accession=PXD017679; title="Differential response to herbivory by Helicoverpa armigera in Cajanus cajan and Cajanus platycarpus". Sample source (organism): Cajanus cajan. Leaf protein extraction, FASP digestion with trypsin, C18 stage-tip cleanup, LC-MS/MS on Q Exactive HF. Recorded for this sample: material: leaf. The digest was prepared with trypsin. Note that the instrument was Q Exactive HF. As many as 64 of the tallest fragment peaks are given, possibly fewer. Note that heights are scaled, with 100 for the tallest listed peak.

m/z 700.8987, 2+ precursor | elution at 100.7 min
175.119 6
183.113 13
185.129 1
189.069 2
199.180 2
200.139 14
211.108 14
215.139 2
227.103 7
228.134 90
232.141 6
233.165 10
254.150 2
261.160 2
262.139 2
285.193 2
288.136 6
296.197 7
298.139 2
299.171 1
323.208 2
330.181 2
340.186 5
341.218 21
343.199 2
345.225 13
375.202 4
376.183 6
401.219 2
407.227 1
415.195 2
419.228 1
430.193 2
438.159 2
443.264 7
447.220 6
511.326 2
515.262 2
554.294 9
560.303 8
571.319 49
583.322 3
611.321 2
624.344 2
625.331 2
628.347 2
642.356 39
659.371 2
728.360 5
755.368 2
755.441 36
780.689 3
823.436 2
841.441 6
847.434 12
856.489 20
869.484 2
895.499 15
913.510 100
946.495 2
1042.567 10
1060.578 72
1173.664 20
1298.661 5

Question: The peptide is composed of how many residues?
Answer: Peptide length = 13 residues.

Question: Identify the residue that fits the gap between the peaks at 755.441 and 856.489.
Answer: Spacing 101.048 -> threonine (T), residue mass 101.048.

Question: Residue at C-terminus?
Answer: R, that is, arginine.

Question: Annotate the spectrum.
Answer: y1 +R at 175.119 | y2 +G at 232.141 | y3 +I at 345.225 | y5 +PE at 571.319 | y6 +A at 642.356 | y7 +L at 755.441 | y8 +T at 856.489 | y9 +G at 913.510 | y10 +F at 1060.578 | y11 +L at 1173.664 | b2 +LN at 228.134 | b3 +L at 341.218 | y5-NH3 at 554.294 | y6-H2O at 624.344 | y6-NH3 at 625.331 | y9-H2O at 895.499 | y10-H2O at 1042.567 | b2-NH3 at 211.108 | b3-H2O at 323.208 | b6-H2O at 628.347 | a2 at 200.139 | LA internal at 185.129 | TL internal at 215.139 | PE internal at 227.103 | LF-CO internal at 233.165 | LF internal at 261.160 | APE internal at 298.139 | PEI internal at 340.186 | GTLA internal at 343.199 | NLF internal at 375.202 | LFGT internal at 419.228

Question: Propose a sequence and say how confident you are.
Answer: LNLFGTLAPEIGR (secure, 99%)

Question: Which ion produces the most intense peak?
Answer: At m/z 913.510: y9, corresponding to the last 9 residues (GTLAPEIGR), charge 1+.

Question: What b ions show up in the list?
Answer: b2 and b3.